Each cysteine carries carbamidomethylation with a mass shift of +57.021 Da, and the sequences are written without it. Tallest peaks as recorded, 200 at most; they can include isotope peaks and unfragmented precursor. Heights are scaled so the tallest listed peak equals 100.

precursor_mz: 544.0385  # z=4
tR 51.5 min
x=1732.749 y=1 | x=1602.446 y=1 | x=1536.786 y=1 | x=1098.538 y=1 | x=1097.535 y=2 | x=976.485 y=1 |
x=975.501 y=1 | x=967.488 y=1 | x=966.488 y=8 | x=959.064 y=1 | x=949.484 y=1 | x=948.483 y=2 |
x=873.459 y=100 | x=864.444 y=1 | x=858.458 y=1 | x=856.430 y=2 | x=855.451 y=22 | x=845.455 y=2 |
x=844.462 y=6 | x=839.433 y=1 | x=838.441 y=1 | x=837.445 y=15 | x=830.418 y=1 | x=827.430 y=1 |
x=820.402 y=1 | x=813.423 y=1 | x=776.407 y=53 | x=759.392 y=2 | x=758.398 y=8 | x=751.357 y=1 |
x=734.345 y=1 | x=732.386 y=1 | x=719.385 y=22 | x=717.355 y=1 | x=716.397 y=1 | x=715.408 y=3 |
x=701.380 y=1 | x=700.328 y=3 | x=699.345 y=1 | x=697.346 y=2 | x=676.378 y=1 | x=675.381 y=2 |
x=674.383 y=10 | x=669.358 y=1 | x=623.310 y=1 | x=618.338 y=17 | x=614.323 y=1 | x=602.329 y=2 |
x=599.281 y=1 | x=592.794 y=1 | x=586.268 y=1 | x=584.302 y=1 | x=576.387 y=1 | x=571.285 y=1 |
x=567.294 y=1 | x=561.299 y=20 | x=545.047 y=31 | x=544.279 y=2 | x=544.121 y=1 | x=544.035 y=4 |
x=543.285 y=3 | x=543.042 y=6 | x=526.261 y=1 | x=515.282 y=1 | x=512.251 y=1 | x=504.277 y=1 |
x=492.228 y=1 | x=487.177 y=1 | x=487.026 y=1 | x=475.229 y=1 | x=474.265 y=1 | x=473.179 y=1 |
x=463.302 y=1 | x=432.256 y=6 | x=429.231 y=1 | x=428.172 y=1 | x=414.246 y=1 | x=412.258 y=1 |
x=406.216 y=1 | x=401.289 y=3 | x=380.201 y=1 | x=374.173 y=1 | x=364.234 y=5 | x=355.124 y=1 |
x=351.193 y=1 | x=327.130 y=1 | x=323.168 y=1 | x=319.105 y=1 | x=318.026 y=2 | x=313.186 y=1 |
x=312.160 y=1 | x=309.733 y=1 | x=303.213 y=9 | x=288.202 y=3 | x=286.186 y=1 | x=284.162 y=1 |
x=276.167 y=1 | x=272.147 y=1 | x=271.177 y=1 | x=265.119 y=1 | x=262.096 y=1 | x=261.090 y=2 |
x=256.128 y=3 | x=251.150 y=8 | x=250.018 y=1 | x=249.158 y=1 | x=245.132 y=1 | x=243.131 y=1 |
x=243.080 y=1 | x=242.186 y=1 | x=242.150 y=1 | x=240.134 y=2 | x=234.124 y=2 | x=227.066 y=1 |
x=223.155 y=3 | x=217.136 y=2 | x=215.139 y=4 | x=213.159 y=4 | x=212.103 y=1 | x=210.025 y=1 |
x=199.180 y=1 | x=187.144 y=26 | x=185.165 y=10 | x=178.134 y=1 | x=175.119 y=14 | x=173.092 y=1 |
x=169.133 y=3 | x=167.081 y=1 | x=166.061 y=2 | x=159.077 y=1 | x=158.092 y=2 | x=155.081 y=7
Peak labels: y1-NH3 (158.092); y1 (175.119); a2 (185.165); b2 (213.159); y4-H2O++ (272.147); y2-NH3 (286.186); y2 (303.213); internal ILH (364.234); y3-H2O (414.246); y3 (432.256); b4 (463.302); y7-NH3++ (475.229); y4-H2O (543.285); p++++ (544.035); y4 (561.299); b5 (576.387); y5 (674.383); y5 isotope (675.381); y6 (837.445); y6 isotope (838.441); y7-H2O (948.483); y7-H2O isotope (949.484); y7 (966.488); y7 isotope (967.488); y8 (1097.535); y8 isotope (1098.538)
Proposed sequence: VILHLKEDQMEYIEEKR
Estimated confidence: very strong, 99%
Backbone bonds with an ion: 11 of 16; Stretches of unproven order: V1-I2, L3-H4, K6-Q9

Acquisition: The study asks how the proteome of the anoxia-tolerant crucian carp responds to anoxia and reoxygenation. Brain, heart and liver from fish kept in normoxia, five days of anoxia, or five days of anoxia plus one day of reoxygenation (six fish per group) were analysed by label-free proteomics. Tissue lysis, acetone precipitation, reduction and alkylation, trypsin digestion, ZipTip C18 cleanup; nano-LC on a 50 cm PepMap C18 column with a Q Exactive, data-dependent top-10 HCD, label-free quantification. Experimental condition: organism: Carassius carassius. The enzyme used for digestion was trypsin. Recorded on Q Exactive.